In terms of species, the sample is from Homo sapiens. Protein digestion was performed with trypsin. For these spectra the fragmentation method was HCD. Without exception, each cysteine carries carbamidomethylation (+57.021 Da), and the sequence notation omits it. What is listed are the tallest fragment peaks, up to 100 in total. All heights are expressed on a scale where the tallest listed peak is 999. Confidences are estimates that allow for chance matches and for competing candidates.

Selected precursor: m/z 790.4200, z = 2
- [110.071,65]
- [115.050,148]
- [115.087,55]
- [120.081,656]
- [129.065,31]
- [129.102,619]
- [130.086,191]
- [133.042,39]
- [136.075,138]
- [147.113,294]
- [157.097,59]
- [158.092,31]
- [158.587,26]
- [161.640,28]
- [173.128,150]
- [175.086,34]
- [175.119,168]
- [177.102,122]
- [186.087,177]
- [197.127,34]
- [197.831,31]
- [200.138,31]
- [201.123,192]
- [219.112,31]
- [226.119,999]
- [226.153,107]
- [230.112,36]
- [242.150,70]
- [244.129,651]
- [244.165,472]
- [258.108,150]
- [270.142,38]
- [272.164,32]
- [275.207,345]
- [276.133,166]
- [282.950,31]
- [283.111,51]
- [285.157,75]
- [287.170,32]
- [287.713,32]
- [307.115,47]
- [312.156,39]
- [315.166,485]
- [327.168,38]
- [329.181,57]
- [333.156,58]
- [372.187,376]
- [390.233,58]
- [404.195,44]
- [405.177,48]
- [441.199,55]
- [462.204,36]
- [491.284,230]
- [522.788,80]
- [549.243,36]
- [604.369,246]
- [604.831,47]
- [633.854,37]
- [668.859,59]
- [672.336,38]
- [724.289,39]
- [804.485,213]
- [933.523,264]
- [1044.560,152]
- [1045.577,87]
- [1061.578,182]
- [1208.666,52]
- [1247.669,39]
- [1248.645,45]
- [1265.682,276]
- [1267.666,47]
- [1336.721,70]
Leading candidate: [Carbamyl]-SLAGFQESILTDKK
Conf.: almost certain, 99%
Alternative assignments: n/a
Monoisotopic mass: 1578.8253 Da | Precursor mass error: +0.1 ppm | Backbone bonds with an ion: 11 of 13 | Source protein: Conserved oligomeric Golgi complex subunit 7 (COG7, P83436) | Species: Homo sapiens | Measured neutral mass: 1578.825 Da
Assignments:
  147.113 y(1)
  275.207 y(2)
  390.233 y(3)
  491.284 y(4)
  604.369 y(5)
  804.485 y(7)
  933.523 y(8)
  1061.578 y(9)
  1208.666 y(10)
  604.831 y(10)^2
  1265.682 y(11)
  1336.721 y(12)
  668.859 y(12)^2
  244.129 b(2)
  315.166 b(3)
  372.187 b(4)
  129.102 y(1)-H2O
  130.086 y(1)-NH3
  1044.560 y(9)-NH3
  522.788 y(9)-NH3^2
  1247.669 y(11)-H2O
  1248.645 y(11)-NH3
  226.119 b(2)-H2O
  287.170 a(3)
  129.065 int. AG
  173.128 int. SI-CO
  201.123 int. SI
  230.112 int. QE-CO
  242.150 int. LAG
  258.108 int. QE
  276.133 int. FQ
  333.156 int. GFQ
  404.195 int. AGFQ
  405.177 int. FQE
  120.081 imm. F